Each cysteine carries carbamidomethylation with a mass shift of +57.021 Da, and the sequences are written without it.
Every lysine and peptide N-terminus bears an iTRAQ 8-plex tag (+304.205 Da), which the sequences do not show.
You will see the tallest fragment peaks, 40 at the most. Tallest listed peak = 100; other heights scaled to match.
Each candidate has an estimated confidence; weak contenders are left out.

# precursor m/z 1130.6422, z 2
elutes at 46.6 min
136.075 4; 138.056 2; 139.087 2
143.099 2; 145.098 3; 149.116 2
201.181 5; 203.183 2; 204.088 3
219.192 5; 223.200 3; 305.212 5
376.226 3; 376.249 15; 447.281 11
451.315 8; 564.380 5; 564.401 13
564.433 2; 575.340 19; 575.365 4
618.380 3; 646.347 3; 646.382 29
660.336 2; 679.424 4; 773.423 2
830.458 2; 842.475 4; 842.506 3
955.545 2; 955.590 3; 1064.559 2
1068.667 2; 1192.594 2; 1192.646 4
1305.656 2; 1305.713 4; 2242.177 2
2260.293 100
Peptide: AAQAPSSFQLLYDLK 0.99
Chemical formula: C90[13C]14H166N24[15N]2O29; Intensity explained: 44%; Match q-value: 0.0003; From protein: C-1-tetrahydrofolate synthase, cytoplasmic (MTHFD1, A0ABI8A560); Residues: 805-819; Species: Felis catus; Neutral mass: 2259.270 Da; Order not shown by the fragments: P5-S6, S7-F8
Peaks accounted for:
mz,ion
136.075,Imm-Y
305.212,whole tag
376.249,b1
447.281,b2
451.315,y1
564.401,y2
575.340,b3
646.382,b4
660.336,int PSSFQL
679.424,y3
830.458,b6
842.506,y4
955.590,y5
1064.559,b8
1068.667,y6
1192.646,b9
1305.713,b10

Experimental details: The origin of the sample is Felis catus. Cats were orally infected with Toxoplasma gondii PRU cysts or given PBS, and six organs were harvested on day 7 post-infection. iTRAQ 8-plex proteomics compared infected and control cats in each organ. The sample: time: 7 days post-infection. The digestion used trypsin. Acquisition was done on TripleTOF 5600.